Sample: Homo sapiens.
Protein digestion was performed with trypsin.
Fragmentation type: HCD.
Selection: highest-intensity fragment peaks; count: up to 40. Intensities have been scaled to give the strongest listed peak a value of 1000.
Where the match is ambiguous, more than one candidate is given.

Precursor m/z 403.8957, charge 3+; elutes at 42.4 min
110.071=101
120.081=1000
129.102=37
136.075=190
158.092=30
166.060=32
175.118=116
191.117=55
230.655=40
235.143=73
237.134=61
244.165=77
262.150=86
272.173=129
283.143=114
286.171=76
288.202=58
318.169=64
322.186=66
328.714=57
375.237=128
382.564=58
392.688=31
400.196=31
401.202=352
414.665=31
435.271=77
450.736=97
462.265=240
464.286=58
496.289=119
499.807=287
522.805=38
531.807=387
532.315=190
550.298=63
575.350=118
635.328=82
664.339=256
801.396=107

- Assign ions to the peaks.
  175.118 is y1 +R; 262.150 is y2 +S; 375.237 is y3 +L; 462.265 is y4 +S; 575.350 is y5 +L; 496.289 is y8++ +RIM[Oxidation]; 531.807 is y9++ +A; 635.328 is b5; 318.169 is b5++; 158.092 is y1-NH3; 464.286 is y8-CH4SO++; 499.807 is y9-CH4SO++; 522.805 is y9-H2O++; 191.117 is a2; 382.564 is precursor-CH4SO+++; 120.081 is imm. F

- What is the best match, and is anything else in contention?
  FARIM[Oxidation]LSLSR (99%)

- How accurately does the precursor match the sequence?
  Calc. m/z 403.8973, error -3.9 ppm.

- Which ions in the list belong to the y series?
  y1, y2, y3, y4, y5, y8 and y9.

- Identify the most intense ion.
  For m/z 120.081, the assignment is imm. F: the immonium ion of phenylalanine.

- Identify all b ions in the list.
  b5.